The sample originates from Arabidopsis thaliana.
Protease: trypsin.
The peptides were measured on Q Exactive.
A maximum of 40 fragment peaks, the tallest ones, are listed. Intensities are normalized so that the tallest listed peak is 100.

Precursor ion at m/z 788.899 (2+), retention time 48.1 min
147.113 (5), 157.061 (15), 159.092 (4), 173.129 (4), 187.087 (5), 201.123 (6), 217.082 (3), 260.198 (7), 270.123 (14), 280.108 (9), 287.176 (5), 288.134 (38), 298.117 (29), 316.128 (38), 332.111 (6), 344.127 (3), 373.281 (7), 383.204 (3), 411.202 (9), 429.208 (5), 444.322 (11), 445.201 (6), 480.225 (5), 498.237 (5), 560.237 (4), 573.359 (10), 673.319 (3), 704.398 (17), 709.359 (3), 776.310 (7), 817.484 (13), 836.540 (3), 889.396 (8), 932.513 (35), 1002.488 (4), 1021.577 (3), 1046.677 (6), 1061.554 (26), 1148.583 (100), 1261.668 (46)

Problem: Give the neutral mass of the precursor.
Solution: 1575.783 Da, the result of (m/z minus 1.00728) times 2.

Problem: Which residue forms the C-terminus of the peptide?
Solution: Lysine, i.e. K.

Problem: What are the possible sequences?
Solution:
- EWISEDLMEALLK: firm, 99%

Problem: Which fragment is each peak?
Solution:
  147.113 y1 +K
  260.198 y2 +L
  373.281 y3 +L
  444.322 y4 +A
  573.359 y5 +E
  704.398 y6 +M
  817.484 y7 +L
  932.513 y8 +D
  1061.554 y9 +E
  1148.583 y10 +S
  1261.668 y11 +I
  316.128 b2 +EW
  429.208 b3 +I
  298.117 b2-H2O
  411.202 b3-H2O
  498.237 b4-H2O
  288.134 a2
  173.129 int. IS-CO
  201.123 int. IS
  217.082 int. SE
  159.092 imm(W)

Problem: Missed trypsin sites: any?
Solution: Missed sites: 0.